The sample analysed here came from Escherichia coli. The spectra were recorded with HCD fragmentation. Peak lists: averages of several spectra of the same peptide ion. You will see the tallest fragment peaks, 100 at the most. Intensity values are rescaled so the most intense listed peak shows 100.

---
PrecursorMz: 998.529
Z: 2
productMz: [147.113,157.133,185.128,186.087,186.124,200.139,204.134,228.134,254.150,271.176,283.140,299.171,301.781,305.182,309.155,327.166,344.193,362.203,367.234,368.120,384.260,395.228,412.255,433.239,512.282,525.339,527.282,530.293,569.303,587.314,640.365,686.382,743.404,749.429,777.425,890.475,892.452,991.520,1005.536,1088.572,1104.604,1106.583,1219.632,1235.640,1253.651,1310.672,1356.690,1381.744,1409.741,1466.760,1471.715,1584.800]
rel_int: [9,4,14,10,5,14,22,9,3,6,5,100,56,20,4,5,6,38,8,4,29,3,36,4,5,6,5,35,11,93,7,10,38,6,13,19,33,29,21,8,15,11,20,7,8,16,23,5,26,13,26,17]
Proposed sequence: IANILDHDITFGVGPAGTGK, firm
Modified residues: none
Molecular formula: C89H142N24O28
Theoretical neutral mass: 1995.0425 Da
Residues the ladder does not order: I1-A2
Fragment ions: [(147.113, "y(1)"), (204.134, "y(2)"), (305.182, "y(3)"), (362.203, "y(4)"), (433.239, "y(5)"), (530.293, "y(6)"), (587.314, "y(7)"), (686.382, "y(8)"), (743.404, "y(9)"), (890.475, "y(10)"), (991.520, "y(11)"), (1104.604, "y(12)"), (1219.632, "y(13)"), (1356.690, "y(14)"), (1471.715, "y(15)"), (1584.800, "y(16)"), (185.128, "b(2)"), (299.171, "b(3)"), (412.255, "b(4)"), (525.339, "b(5)"), (640.365, "b(6)"), (777.425, "b(7)"), (892.452, "b(8)"), (1005.536, "b(9)"), (1106.583, "b(10)"), (1253.651, "b(11)"), (1310.672, "b(12)"), (1409.741, "b(13)"), (1466.760, "b(14)"), (186.124, "y(2)-18"), (344.193, "y(4)-18"), (512.282, "y(6)-18"), (569.303, "y(7)-18"), (395.228, "b(4)-17"), (1088.572, "b(10)-18"), (1235.640, "b(11)-18"), (157.133, "a(2)"), (271.176, "a(3)"), (384.260, "a(4)"), (749.429, "a(7)"), (1381.744, "a(13)"), (186.087, "internal AN"), (200.139, "internal NI-28"), (228.134, "internal NI"), (254.150, "internal VGP"), (283.140, "internal GPAG"), (327.166, "internal PAGT"), (368.120, "internal DHD")]